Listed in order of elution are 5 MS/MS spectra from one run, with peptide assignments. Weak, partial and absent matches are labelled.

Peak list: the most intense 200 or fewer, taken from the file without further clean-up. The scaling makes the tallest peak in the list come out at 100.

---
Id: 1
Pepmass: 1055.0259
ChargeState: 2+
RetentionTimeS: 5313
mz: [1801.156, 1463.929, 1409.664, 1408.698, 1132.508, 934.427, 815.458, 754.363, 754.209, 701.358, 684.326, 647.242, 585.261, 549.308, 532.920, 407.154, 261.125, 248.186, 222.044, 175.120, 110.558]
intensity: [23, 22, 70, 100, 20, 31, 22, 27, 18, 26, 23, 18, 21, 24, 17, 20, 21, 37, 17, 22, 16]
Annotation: none made
Hits: no reliable match
Precursor neutral mass: 2108.037 Da

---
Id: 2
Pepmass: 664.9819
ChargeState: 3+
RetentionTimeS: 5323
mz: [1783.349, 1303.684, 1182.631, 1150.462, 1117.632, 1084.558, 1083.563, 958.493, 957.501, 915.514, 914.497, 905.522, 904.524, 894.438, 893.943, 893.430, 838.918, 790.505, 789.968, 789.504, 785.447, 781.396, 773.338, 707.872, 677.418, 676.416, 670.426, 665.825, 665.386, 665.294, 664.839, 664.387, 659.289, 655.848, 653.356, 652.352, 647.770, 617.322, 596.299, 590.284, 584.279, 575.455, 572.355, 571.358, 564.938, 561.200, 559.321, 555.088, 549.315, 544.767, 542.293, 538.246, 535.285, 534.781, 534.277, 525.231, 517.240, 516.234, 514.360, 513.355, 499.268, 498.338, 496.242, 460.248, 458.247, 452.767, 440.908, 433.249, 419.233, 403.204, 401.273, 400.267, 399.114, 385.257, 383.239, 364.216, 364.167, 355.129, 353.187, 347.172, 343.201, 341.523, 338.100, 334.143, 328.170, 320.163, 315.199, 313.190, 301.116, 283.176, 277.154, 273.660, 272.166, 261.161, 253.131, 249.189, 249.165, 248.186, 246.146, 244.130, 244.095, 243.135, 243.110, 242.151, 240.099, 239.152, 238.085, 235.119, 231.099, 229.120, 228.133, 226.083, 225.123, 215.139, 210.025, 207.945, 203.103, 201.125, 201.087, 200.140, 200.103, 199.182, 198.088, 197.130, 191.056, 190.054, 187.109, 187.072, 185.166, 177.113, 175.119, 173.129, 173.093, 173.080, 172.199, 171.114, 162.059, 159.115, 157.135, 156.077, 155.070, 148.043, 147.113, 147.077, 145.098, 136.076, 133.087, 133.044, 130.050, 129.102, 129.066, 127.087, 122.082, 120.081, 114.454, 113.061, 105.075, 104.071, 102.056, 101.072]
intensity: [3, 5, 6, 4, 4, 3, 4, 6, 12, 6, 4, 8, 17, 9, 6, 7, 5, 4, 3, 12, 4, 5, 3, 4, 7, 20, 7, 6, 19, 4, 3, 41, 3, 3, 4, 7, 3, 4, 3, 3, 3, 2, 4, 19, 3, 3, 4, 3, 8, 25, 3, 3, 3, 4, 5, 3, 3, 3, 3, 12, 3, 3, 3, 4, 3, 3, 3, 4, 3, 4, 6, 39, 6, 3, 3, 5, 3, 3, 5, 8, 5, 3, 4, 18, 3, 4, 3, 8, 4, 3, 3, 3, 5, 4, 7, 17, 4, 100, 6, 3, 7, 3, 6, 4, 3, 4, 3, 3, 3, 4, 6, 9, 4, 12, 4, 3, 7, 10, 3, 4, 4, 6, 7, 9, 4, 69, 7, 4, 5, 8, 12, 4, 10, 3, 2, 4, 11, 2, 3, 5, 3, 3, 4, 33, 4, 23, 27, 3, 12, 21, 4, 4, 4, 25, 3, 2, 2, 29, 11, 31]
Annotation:
101.072  immonium Q
102.056  immonium E
129.102  y1-18
136.076  immonium Y
147.113  y1
162.059  a1
190.054  b1
191.056  b1 M+1
301.116  internal-GEN
383.239  y3-17
400.267  y3
401.273  y3 M+1
452.767  y7^2
513.355  y4
514.360  y4 M+1
559.321  y9^2
561.200  b4
652.352  y11^2
676.416  y5
677.418  y5 M+1
707.872  y12-18^2
781.396  y13^2
789.504  y6
790.505  y6 M+1
893.430  y15-18^2
893.943  y15-17^2
894.438  y15-17^2 M+1
904.524  y7
905.522  y7 M+1
1117.632  y9
1303.684  y11
Hits:
- (+42.01)-M(+15.99)QNEEGENVDLYIPRK [99%]
Matched intensity: 29%; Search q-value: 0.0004; Precursor neutral mass: 1991.924 Da

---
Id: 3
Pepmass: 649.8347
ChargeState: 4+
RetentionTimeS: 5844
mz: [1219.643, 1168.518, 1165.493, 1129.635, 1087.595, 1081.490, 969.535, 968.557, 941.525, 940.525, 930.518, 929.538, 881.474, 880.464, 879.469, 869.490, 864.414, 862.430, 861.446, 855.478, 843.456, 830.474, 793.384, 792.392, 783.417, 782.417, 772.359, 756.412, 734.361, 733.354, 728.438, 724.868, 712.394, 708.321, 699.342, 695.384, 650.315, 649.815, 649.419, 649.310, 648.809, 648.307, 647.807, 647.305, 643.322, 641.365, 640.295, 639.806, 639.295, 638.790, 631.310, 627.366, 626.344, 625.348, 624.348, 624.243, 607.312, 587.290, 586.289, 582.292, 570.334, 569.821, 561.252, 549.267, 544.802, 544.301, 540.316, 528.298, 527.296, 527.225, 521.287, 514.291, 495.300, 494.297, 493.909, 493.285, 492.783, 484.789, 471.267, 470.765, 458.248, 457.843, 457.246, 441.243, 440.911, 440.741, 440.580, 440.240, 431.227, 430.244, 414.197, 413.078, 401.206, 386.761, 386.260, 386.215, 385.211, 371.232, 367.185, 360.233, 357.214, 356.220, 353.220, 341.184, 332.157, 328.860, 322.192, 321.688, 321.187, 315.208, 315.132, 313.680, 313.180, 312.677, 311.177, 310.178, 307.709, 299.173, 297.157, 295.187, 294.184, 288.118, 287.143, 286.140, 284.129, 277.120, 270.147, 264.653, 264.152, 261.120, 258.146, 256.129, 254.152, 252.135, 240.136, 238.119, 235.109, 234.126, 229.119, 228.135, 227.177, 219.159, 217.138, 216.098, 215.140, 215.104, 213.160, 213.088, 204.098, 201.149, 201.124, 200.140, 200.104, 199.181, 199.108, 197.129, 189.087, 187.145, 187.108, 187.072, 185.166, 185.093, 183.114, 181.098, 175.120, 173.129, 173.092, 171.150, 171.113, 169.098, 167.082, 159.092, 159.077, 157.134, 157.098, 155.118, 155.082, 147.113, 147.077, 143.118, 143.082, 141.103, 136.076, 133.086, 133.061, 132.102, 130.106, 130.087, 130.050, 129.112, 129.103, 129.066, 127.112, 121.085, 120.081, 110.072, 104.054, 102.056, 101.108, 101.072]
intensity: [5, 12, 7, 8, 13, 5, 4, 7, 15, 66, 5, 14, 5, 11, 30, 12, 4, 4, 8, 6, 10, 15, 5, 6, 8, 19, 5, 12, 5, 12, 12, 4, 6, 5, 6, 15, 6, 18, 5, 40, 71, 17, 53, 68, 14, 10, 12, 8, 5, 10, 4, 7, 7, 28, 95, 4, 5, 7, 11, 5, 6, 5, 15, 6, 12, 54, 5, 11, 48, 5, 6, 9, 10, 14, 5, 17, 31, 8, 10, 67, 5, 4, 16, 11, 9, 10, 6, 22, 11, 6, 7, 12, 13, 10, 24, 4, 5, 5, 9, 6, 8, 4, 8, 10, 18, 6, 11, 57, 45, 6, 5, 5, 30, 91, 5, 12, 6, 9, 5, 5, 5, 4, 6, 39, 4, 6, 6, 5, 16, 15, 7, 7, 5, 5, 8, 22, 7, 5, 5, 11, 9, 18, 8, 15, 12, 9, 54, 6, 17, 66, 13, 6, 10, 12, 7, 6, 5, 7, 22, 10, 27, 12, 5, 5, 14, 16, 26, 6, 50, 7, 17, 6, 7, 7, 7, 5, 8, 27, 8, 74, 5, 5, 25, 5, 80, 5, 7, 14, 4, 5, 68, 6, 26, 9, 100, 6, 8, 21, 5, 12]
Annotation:
101.072  immonium Q
101.108  immonium K
104.054  immonium M
120.081  immonium F
121.085  immonium F M+1
143.118  a2
171.113  b2
175.120  y1
238.119  internal-APS-18
240.136  internal-AAP
252.135  internal-APT-18
256.129  internal-APS
258.146  a3
264.152  y5^2
264.653  y5^2 M+1
270.147  internal-APT
286.140  b3
287.143  b3 M+1
312.677  y6^2
313.180  y6^2 M+1
313.680  y6^2 M+2
341.184  internal-APTA
357.214  a4
385.211  b4
430.244  y4
440.240  y9^2
440.741  y9^2 M+1
441.243  y9^2 M+2
527.296  y5
528.298  y5 M+1
582.292  b6-18
607.312  y25^4
624.348  y6
625.348  y6 M+1
695.384  y7
782.417  y8
783.417  y8 M+1
879.469  y9
1219.643  y13
Hits:
- GIDVSQFGMAATKAPTAAPSAPPSAPR [90%]
Matched intensity: 28%; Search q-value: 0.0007; Precursor neutral mass: 2595.310 Da

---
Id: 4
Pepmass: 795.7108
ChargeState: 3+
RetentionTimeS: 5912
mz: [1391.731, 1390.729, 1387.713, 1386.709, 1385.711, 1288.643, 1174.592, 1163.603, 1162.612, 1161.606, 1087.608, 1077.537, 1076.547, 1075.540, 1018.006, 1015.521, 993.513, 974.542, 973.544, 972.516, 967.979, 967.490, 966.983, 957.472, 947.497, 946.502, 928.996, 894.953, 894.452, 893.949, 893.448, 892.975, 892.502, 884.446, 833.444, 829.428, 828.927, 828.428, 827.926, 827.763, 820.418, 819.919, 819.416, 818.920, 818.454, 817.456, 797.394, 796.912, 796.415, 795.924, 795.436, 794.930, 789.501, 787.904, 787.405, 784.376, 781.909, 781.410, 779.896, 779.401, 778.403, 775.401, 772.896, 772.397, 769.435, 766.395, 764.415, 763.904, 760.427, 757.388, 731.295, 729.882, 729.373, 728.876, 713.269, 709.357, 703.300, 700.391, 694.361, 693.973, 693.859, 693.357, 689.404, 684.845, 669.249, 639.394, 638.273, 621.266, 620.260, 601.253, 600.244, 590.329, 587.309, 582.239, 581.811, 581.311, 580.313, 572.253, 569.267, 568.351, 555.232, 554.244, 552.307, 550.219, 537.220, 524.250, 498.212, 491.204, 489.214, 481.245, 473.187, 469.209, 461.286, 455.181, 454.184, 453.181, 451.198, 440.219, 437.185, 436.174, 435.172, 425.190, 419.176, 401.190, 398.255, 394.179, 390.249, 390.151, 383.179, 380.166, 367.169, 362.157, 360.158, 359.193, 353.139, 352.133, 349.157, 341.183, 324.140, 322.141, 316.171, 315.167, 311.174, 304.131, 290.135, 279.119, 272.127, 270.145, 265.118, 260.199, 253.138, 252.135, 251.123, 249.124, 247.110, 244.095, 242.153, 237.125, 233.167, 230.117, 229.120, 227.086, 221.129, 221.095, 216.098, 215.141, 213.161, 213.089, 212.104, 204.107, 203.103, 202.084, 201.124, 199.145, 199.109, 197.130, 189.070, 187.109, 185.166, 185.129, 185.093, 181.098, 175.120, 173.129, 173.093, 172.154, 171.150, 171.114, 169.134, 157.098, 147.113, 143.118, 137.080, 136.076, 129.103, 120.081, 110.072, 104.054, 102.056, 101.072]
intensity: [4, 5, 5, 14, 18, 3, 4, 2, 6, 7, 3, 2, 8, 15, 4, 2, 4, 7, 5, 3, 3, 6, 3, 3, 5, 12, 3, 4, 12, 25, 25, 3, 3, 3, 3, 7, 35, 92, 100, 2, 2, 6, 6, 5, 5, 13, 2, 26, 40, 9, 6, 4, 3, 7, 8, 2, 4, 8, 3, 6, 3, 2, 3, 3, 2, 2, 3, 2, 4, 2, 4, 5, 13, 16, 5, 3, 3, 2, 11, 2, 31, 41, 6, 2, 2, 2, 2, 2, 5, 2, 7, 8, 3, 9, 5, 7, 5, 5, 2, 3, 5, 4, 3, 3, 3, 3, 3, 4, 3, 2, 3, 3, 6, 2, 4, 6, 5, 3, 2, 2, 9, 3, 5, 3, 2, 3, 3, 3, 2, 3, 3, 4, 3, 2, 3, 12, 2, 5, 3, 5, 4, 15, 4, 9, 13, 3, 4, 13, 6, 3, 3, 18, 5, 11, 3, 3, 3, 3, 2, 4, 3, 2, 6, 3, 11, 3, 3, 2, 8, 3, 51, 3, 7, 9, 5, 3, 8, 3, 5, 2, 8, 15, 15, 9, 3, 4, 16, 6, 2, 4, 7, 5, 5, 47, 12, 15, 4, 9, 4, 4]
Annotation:
102.056  immonium E
104.054  immonium M
120.081  immonium F
136.076  immonium Y
137.080  immonium Y M+1
143.118  internal-AV-28
171.114  internal-AV
173.093  internal-TA
175.120  y1
181.098  internal-PT-18
189.070  b2
199.109  internal-PT
201.124  internal-VE-28
212.104  internal-PN
221.095  internal-GY
221.129  internal-TF-28
229.120  internal-VE
237.125  internal-YT-28
247.110  internal-YT-18
249.124  internal-TF
251.123  internal-FM-28
252.135  internal-PTA-18
253.138  internal-PTA-18 M+1
265.118  internal-YT
270.145  internal-PTA
279.119  internal-FM
304.131  internal-GYT-18
311.174  internal-PNV
322.141  internal-GYT
324.140  a3
352.133  b3
353.139  b3 M+1
362.157  internal-TFM-18
380.166  internal-TFM
390.249  y3
401.190  internal-MPTA
425.190  a4
435.172  b4-18
436.174  b4-18 M+1
440.219  internal-PNVE
453.181  b4
461.286  y4
469.209  internal-GYTF
481.245  internal-PTAPN
572.253  a5
580.313  internal-PTAPNV
582.239  b5-18
590.329  y5
600.244  b5
684.845  y13-17^2
689.404  y6
693.357  y13^2
693.859  y13^2 M+1
694.361  y13^2 M+2
703.300  a6
728.876  y14^2
729.373  y14^2 M+1
729.882  y14^2 M+2
731.295  b6
760.427  y7
779.401  y15^2
779.896  y15^2 M+1
817.456  y8
818.454  y8 M+1
818.920  y16-18^2
819.416  y16-17^2
819.919  y16-17^2 M+1
820.418  y16-17^2 M+2
827.926  y16^2
828.428  y16^2 M+1
828.927  y16^2 M+2
829.428  y16^2 M+3
884.446  y17-18^2
893.448  y17^2
893.949  y17^2 M+1
894.452  y17^2 M+2
894.953  y17^2 M+3
946.502  y9
966.983  y18^2
967.490  y18^2 M+1
1075.540  y10
1076.547  y10 M+1
1288.643  y12
1385.711  y13
1386.709  y13 M+1
1387.713  y13 M+2
Hits:
- MGYTFMPTAPNVEEGAVEASKR [99%]
Matched intensity: 62%; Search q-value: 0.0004; Precursor neutral mass: 2384.111 Da

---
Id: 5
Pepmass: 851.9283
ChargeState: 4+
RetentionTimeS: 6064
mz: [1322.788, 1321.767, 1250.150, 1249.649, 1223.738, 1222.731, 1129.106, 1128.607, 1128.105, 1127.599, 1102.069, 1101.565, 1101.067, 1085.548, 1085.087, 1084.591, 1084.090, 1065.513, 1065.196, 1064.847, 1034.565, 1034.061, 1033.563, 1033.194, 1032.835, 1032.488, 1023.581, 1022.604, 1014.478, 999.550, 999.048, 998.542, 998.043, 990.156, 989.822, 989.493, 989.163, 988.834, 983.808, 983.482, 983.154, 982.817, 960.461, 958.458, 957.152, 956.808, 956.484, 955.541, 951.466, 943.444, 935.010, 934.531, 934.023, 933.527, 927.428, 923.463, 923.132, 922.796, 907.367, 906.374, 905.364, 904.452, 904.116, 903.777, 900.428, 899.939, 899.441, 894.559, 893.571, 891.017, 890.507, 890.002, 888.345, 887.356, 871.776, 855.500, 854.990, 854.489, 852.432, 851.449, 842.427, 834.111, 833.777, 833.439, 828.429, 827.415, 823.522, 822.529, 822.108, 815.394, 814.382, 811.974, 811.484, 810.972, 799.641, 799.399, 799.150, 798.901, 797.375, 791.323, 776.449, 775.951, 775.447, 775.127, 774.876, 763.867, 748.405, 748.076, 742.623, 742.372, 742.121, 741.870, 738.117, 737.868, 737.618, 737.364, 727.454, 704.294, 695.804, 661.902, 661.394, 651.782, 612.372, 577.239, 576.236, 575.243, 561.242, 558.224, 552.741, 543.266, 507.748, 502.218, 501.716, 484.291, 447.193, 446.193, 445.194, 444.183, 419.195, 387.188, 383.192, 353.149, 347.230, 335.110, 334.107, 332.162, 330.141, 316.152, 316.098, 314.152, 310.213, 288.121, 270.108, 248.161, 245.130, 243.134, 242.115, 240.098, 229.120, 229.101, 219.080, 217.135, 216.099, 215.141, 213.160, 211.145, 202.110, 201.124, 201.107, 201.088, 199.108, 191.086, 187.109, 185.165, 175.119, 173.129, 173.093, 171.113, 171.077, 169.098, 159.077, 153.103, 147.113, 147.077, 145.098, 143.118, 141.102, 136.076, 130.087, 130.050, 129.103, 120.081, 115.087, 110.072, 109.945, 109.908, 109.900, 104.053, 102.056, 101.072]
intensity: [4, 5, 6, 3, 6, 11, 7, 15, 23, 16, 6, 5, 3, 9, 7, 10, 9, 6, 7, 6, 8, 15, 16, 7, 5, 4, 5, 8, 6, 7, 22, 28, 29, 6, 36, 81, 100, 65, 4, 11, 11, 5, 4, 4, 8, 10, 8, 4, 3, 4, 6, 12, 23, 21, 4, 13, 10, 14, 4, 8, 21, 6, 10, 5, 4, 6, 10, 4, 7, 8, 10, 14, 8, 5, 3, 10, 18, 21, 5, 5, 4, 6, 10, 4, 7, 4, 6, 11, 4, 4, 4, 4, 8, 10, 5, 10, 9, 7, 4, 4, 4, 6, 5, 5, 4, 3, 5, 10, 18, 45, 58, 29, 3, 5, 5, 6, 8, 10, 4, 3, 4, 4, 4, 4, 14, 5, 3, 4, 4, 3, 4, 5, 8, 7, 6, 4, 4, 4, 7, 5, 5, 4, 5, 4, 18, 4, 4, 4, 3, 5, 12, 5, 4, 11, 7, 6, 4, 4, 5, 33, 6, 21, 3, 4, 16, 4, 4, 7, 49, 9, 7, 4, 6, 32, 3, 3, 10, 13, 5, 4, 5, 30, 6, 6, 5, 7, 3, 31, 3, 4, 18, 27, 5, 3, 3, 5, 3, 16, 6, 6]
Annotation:
101.072  immonium Q
102.056  immonium E
104.053  immonium M
110.072  immonium H
129.103  y1-18
130.087  y1-17
147.113  y1
185.165  a2
213.160  b2
248.161  y2
310.213  b3
347.230  y3
507.748  y9^2
543.266  y10^2
763.867  y15^2
814.382  y16^2
828.429  y7
842.427  y24^3
899.441  y18^2
899.939  y18^2 M+1
903.777  y26^3
904.116  y26^3 M+1
904.452  y26^3 M+2
922.796  y27^3
923.132  y27^3 M+1
923.463  y27^3 M+2
943.444  y8
956.484  y28^3
988.834  y29^3
989.163  y29^3 M+1
989.493  y29^3 M+2
989.822  y29^3 M+3
1014.478  y9
1032.488  y30^3
1064.847  y31^3
Hits:
- VLPMPTGPSLEDIEKGLTANANAAADHEQSVTK [90%]
Matched intensity: 27%; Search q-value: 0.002; Precursor neutral mass: 3403.684 Da

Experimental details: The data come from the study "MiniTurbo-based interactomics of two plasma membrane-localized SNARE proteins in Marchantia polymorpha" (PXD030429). The sample originates from Marchantia polymorpha. The protein sample was treated with trypsin for digestion. Recorded with HCD fragmentation (instrument: Q Exactive).